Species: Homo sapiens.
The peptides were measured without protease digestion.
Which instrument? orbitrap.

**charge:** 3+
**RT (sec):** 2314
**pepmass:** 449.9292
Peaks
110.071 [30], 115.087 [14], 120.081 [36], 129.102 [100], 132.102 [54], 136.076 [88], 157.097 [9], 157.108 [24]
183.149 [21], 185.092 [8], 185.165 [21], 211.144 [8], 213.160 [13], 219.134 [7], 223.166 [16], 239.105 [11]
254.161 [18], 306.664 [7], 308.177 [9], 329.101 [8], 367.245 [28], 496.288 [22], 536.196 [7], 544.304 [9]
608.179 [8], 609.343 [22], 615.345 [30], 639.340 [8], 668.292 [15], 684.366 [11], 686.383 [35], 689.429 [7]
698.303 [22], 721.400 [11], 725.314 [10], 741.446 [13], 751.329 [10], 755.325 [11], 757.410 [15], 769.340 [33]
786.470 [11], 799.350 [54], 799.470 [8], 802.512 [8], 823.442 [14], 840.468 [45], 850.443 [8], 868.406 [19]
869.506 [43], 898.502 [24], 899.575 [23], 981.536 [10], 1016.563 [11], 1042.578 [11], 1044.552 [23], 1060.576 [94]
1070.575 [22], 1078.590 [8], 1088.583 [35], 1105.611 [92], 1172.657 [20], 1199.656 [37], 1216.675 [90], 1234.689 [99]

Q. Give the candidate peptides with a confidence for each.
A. RPLETSRFTKL
Reliability: confident, 99%

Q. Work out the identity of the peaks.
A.
132.102,y1
981.536,y8
254.161,b2
367.245,b3
496.288,b4
684.366,b6
840.468,b7
1088.583,b9
1216.675,b10
823.442,b7-17
1070.575,b9-18
1199.656,b10-17
120.081,imm(F)

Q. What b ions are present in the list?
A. b2, b3, b4, b6, b7, b9 and b10.

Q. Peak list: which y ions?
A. y1 and y8.

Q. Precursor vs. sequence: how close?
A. The m/z calculates to 449.9296, so the error is -0.9 ppm.